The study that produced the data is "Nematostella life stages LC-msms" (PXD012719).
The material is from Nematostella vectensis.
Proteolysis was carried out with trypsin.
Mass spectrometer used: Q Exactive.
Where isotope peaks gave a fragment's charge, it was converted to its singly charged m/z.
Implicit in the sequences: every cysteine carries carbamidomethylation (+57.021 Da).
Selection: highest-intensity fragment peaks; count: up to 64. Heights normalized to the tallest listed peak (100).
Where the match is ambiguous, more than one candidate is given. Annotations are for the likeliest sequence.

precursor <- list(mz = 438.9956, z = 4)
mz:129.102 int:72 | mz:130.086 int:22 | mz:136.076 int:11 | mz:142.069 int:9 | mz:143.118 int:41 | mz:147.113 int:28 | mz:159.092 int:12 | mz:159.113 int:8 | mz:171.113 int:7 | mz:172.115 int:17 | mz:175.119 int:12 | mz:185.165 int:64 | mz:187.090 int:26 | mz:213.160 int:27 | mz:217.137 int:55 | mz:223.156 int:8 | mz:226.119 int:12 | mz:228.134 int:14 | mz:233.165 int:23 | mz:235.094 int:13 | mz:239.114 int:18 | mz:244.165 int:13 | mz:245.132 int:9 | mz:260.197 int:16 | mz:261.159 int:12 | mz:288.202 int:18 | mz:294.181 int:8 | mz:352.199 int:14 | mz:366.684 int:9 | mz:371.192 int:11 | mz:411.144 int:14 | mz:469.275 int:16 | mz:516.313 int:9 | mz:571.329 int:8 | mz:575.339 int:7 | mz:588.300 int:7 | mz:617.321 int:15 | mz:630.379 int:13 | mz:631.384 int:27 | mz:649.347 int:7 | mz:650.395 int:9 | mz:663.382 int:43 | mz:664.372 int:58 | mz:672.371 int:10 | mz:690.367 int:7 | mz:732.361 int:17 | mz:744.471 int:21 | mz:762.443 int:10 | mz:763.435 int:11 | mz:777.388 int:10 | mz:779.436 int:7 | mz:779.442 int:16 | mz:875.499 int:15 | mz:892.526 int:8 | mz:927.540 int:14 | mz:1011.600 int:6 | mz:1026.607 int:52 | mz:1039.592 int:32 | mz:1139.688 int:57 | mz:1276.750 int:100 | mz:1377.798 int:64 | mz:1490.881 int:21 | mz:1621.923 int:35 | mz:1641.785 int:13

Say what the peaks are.
129.10 y1-H2O; 130.09 y1-NH3; 147.11 y1; 228.13 internal GLG; 235.09 a2; 261.16 y2; 352.20 internal LTH; 672.37 y7; 927.54 y9; 1026.61 y10; 1139.69 y11; 1276.75 y12; 1377.80 y13; 1490.88 y14; 1621.92 y15

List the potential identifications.
MMLTHLVVRPGLGSNK
Reliability: 0.99
Also possible: none

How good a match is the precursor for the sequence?
Theory gives m/z 438.9957; the error is then -0.3 ppm.